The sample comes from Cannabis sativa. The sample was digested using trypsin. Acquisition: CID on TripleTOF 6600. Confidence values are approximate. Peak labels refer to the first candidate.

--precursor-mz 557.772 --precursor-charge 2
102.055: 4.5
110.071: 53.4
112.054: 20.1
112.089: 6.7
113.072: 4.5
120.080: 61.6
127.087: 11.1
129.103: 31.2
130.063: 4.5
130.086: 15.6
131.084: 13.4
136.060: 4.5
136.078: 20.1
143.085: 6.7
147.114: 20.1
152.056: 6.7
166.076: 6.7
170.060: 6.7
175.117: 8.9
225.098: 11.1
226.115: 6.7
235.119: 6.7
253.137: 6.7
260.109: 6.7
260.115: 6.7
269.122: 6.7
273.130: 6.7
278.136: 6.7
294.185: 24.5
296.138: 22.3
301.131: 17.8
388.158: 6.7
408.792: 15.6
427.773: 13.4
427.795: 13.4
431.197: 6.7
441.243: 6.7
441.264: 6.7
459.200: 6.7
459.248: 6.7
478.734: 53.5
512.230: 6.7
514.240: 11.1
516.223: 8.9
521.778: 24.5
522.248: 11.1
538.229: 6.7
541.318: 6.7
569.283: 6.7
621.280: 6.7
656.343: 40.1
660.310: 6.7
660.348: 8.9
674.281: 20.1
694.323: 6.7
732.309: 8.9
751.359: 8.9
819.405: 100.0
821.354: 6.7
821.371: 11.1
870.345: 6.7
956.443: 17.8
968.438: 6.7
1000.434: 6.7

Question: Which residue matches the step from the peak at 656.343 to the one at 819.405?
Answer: The gap equals 163.062 and corresponds to tyrosine (Y), which has a residue mass of 163.063.

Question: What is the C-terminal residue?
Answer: Lysine, written K.

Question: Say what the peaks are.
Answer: 147.114 (y1), 294.185 (y2), 441.243 (y3), 656.343 (y5), 819.405 (y6), 478.734 (y7++), 522.248 (y8++), 296.138 (b3), 459.200 (b4), 674.281 (b6), 821.354 (b7), 968.438 (b8), 129.103 (y1-H2O), 130.086 (y1-NH3), 131.084 (a2), 225.098 (internal SH), 301.131 (internal HY), 516.223 (internal HYSQ), 110.071 (H immonium), 120.080 (F immonium), 136.078 (Y immonium)

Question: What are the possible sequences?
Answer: ASHYSQFFK, probability 99%

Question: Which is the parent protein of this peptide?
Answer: Osmotin-like protein (LOC115720084, A0A803R531), residues 210 to 218 (not unique: other genes encoding it, 1).

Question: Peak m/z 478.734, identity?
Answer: At m/z 478.734 the ion is y7++, which denotes the last 7 residues (HYSQFFK), charge 2+.

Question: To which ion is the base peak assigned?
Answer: m/z 819.405 is assigned as y6, that is, the last 6 residues (YSQFFK), charge 1+.

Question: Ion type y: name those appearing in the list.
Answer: y1, y2, y3, y5, y6, y7 and y8.